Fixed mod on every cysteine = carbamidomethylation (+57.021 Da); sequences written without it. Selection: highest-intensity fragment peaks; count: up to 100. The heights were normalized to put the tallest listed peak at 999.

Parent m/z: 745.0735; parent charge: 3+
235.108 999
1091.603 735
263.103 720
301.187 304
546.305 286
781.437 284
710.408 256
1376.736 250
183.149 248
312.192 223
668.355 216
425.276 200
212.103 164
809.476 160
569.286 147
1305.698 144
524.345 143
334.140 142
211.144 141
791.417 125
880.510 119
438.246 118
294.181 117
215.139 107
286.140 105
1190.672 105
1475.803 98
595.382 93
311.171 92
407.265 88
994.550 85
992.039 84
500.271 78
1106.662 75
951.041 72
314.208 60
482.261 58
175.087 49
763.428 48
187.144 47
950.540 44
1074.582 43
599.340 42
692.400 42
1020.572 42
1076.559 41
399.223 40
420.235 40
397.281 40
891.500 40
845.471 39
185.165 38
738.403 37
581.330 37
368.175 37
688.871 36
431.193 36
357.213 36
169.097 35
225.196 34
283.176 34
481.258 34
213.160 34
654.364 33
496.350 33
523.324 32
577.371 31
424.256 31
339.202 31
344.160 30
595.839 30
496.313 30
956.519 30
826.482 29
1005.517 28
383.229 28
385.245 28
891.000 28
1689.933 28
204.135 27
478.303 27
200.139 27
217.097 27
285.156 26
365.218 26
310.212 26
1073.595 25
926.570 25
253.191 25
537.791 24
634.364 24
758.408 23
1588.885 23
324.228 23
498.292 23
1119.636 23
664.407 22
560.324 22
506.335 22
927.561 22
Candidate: DFAPITLVADVPNVLVMHPGK
Reliability: almost certain
Mods: none | Formula: C103H165N25O28S | Monoisotopic mass: 2232.1977 Da | Precursor mass error: +0.5 ppm | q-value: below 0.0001 | Protein: Probable extra-cytoplasmic solute receptor (H16_A2772, Q0K820) | Position in protein: 114-134 | Protein's organism: Cupriavidus necator | Precursor neutral mass: 2232.199 Da | Order not fixed by the main ion series: D1-F2, G20-K21
Assignments: a2 = 235.11, y10 = 1091.60, b2 = 263.10, y3 = 301.19, y10++ = 546.31, y7 = 781.44, y13 = 1376.74, internal-PI-CO = 183.15, internal-PIT = 312.19, y6 = 668.36, internal-PITL = 425.28, internal-PN = 212.10, y5 = 569.29, y12 = 1305.70, internal-PITLV = 524.35, b3 = 334.14, internal-PI = 211.14, y8 = 880.51, y4 = 438.25, internal-PIT-H2O = 294.18, internal-IT = 215.14, internal-VAD = 286.14, y11 = 1190.67, y14 = 1475.80, internal-PITLVA = 595.38, internal-VPN = 311.17, y9 = 994.55, y18++ 13C = 951.04, internal-TLV = 314.21, internal-IT-CO = 187.14, y18++ = 950.54, y10-NH3 = 1074.58, internal-LVAD = 399.22, y4-H2O = 420.24, y16++ = 845.47, internal-LV-CO = 185.17, y14++ = 738.40, internal-VMH = 368.18, y13++ = 688.87, b4 = 431.19, internal-AP = 169.10, y3-H2O = 283.18, internal-LVMH = 481.26, internal-LV = 213.16, internal-PNVLVM = 654.36, internal-PNVLV = 523.32, internal-PNVL = 424.26, y11++ = 595.84, internal-APIT = 383.23, internal-TLVA = 385.25, y16 = 1689.93, y2 = 204.14, y10-NH3++ = 537.79, b7 = 758.41, y15 = 1588.89

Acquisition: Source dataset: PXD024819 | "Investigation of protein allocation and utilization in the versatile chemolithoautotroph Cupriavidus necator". The sample was taken from Cupriavidus necator H16. Sample conditions: strain: H16 (DSM 428); genome: GCA_000009285.2; material: whole cells; setting: chemostat steady state; medium: minimal medium, ammonium limitation (fructose carbon source); dilution rate: 0.20 per hour. Enzyme: trypsin. Data were collected with HCD fragmentation on Q Exactive HF.